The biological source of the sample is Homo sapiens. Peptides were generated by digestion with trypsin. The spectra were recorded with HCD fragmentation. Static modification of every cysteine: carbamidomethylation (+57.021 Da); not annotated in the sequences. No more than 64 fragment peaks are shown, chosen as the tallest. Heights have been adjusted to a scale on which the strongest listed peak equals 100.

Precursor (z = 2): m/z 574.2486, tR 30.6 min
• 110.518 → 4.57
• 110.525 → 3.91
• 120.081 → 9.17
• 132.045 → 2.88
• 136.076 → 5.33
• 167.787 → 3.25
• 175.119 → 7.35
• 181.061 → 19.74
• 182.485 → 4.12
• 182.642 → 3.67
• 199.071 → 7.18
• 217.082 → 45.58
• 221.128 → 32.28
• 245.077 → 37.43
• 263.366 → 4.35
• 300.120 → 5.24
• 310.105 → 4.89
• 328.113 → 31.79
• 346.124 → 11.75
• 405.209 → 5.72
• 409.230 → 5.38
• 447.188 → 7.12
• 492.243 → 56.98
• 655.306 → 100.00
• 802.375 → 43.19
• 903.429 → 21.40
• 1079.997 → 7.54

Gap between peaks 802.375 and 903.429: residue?
The gap comes to 101.054. The residue that fits is threonine (T), residue mass 101.048.

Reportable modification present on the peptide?
None.

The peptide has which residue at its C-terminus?
Arginine, symbol R.

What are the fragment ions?
120.081 -> imm F; 136.076 -> imm Y; 175.119 -> y1; 217.082 -> a2; 245.077 -> b2; 328.113 -> b3-H2O; 346.124 -> b3; 405.209 -> y3; 492.243 -> y4; 655.306 -> y5; 802.375 -> y6; 903.429 -> y7

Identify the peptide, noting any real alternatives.
DETFYSTER (prob. 99%)

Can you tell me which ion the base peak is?
m/z 655.306 = y5; the last 5 residues (YSTER), charge 1+.